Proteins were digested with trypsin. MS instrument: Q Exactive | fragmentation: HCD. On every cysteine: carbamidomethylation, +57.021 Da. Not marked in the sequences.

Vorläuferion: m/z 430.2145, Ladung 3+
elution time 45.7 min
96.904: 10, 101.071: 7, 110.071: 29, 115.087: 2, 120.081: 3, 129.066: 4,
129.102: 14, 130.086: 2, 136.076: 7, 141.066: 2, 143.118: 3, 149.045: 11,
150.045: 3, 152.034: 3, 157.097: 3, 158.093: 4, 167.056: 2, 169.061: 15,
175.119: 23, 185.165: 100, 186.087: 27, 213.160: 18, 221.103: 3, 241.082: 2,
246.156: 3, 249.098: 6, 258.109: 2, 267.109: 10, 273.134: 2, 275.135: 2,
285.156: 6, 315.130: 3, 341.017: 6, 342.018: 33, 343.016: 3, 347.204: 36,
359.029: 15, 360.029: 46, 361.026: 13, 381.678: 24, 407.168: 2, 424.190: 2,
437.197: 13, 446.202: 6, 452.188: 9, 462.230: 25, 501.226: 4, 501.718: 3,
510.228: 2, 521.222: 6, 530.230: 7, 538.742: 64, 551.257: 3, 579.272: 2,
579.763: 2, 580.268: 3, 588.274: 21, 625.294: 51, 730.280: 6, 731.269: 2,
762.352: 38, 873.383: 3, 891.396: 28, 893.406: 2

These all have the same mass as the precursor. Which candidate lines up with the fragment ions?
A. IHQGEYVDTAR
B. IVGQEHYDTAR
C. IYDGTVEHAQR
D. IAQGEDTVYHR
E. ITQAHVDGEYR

B

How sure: almost certain
Fragment ions: imm(Q) = 101.071; imm(H) = 110.071; VG-CO internal = 129.102; imm(Y) = 136.076; VG internal = 157.097; y1-NH3 = 158.093; y1 = 175.119; a2 = 185.165; GQ internal = 186.087; b2 = 213.160; y2 = 246.156; EH-H2O internal = 249.098; QE internal = 258.109; EH internal = 267.109; VGQ internal = 285.156; GQE internal = 315.130; y3 = 347.204; y6++ = 381.678; y7-H2O++ = 437.197; y7++ = 446.202; GQEH internal = 452.188; y4 = 462.230; y8-H2O++ = 501.226; y8-NH3++ = 501.718; y8++ = 510.228; y9-NH3++ = 530.230; y9++ = 538.742; y10-H2O++ = 579.272; y10-NH3++ = 579.763; y10++ = 588.274; y5 = 625.294; y6 = 762.352; y7-H2O = 873.383; y7 = 891.396